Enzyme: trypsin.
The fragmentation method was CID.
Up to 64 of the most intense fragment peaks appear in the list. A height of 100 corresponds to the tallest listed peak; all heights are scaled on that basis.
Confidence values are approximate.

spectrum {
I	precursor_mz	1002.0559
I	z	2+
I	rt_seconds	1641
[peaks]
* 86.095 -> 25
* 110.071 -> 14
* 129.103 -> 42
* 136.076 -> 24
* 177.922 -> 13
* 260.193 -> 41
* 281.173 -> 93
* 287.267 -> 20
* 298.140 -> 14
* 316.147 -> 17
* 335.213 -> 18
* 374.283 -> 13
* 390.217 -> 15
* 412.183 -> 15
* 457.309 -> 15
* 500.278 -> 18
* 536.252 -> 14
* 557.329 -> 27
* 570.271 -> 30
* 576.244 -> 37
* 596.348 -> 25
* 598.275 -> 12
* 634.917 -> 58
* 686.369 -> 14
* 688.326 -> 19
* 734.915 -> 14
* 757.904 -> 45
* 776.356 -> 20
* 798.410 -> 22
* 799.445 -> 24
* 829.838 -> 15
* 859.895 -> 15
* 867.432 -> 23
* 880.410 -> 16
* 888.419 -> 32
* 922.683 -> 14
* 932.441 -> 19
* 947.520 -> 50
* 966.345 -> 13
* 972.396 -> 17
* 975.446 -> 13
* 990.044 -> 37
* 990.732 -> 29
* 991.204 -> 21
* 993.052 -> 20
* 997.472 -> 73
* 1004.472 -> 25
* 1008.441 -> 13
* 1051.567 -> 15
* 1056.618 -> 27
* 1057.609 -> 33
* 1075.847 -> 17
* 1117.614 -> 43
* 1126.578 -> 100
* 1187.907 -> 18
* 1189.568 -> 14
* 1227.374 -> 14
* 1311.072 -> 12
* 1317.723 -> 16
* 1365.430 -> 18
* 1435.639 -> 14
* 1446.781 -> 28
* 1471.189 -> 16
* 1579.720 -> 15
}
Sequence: [Formyl]-LSSKLEISGLPENAYLLK
Confidence in the match: 30%
Measured neutral mass: 2002.097 Da
Fragment matches: 260.19 is y(2), 947.52 is y(8), 1117.61 is y(10), 1317.72 is y(12), 1446.78 is y(13), 316.15 is b(3), 557.33 is b(5), 686.37 is b(6), 799.45 is b(7), 129.10 is y(1)-H2O, 298.14 is b(3)-H2O, 993.05 is precursor-H2O 2+, 688.33 is internal PENAYL, 86.10 is immonium L/I, 136.08 is immonium Y